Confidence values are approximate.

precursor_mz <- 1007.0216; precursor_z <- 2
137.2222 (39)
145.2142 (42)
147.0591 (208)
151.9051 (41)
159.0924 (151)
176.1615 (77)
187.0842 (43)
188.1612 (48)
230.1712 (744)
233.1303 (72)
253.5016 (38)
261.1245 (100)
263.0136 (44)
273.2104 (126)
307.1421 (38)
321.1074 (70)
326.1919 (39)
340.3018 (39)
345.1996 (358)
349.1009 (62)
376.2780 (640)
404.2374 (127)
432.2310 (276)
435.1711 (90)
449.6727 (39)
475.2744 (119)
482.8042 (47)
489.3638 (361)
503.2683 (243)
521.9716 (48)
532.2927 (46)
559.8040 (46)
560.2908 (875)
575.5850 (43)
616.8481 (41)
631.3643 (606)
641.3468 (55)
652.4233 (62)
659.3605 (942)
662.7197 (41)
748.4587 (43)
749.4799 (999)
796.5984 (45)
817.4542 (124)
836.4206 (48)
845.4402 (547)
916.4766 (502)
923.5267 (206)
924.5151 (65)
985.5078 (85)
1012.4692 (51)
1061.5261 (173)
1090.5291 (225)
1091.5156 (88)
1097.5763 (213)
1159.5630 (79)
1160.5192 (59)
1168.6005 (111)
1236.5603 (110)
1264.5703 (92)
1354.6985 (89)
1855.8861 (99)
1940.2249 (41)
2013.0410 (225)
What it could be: {"(tmt)-DSAGVWAC(pam)C(pam)PYLK(tmt)": "99%"}
PTMs: a TMT 6/10/11-plex tag on the N-terminus, propionamide on C8, propionamide on C9 and a TMT 6/10/11-plex tag on K13
Formula: C85[13C]8H143N19[15N]2O24S2
Error: +1.0 ppm
Backbone bonds with an ion: 12 of 12
From protein: Progranulin (Grn, P28798)
Residues: 532-544
Protein's organism: Mus musculus
Precursor neutral mass: 2012.029 Da
Order taken from the database: none
Ion assignments: {"376.2780": "y1", "489.3638": "y2", "652.4233": "y3", "749.4799": "y4", "923.5267": "y5", "1097.5763": "y6", "1354.6985": "y8", "345.1996": "b1", "432.2310": "b2", "503.2683": "b3", "560.2908": "b4", "659.3605": "b5", "845.4402": "b6", "916.4766": "b7", "1090.5291": "b8", "1264.5703": "b9", "641.3468": "b5-H2O", "404.2374": "a2", "475.2744": "a3", "532.2927": "a4", "631.3643": "a5", "2013.0410": "precursor", "233.1303": "internal PY-CO", "261.1245": "internal PY", "321.1074": "internal C(pam)C(pam)-CO", "349.1009": "internal C(pam)C(pam)", "435.1711": "internal C(pam)PY", "159.0924": "immonium W", "230.1712": "cleaved tag"}

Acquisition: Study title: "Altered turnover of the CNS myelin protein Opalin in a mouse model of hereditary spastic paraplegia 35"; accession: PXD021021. Taxon: Mus musculus. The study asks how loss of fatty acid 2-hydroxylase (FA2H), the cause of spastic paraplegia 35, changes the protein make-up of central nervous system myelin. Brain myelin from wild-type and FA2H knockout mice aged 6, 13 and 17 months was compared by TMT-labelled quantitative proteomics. Conditions of this sample: material: brain myelin; mixed conditions: wild type and FA2H knockout at 6, 13 and 17 months. Cleavage enzyme: trypsin. MS/MS acquired on LTQ Orbitrap Velos. Note that fragments of known charge are reported as if singly charged.